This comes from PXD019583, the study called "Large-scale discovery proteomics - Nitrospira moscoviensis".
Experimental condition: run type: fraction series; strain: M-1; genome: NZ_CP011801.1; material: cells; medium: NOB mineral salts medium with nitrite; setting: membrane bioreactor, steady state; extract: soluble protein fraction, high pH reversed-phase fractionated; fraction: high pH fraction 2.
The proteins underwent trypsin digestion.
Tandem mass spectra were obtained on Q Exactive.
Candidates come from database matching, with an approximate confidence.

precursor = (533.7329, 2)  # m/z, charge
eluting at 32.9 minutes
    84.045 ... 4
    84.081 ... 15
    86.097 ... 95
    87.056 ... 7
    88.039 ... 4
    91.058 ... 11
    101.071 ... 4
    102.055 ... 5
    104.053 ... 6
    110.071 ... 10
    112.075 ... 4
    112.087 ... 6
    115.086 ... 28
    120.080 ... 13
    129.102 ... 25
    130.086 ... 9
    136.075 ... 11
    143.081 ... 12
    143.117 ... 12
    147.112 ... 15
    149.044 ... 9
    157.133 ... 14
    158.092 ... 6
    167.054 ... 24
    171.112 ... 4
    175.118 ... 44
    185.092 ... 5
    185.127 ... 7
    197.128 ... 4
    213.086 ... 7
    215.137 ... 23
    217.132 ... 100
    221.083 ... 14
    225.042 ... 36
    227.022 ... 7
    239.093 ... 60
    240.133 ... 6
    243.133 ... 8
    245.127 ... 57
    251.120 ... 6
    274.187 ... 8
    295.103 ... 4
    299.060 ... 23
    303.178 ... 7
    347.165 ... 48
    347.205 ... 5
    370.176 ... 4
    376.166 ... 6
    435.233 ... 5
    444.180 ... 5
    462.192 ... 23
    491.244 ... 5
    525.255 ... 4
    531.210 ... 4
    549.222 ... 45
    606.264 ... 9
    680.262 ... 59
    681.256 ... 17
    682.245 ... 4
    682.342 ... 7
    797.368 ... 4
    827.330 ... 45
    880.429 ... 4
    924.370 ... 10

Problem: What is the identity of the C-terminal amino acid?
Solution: It is arginine (R).

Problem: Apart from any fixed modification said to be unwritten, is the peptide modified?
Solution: Yes, this peptide carries deamidation on N7.

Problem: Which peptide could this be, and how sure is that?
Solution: AAPFMSN[Deamidated]GDR - 0.99

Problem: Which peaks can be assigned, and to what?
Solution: 175.12 [y1 +R], 347.17 [y3 +GD], 462.19 [y4 +N[Deamidated]], 549.22 [y5 +S], 680.26 [y6 +M], 827.33 [y7 +F], 143.08 [b2 +AA], 240.13 [b3 +P], 158.09 [y1-NH3], 444.18 [y4-H2O], 531.21 [y5-H2O], 115.09 [a2], 376.17 [internal-PFM], 88.04 [imm D], 104.05 [imm M], 112.09 [imm R-NH3], 120.08 [imm F]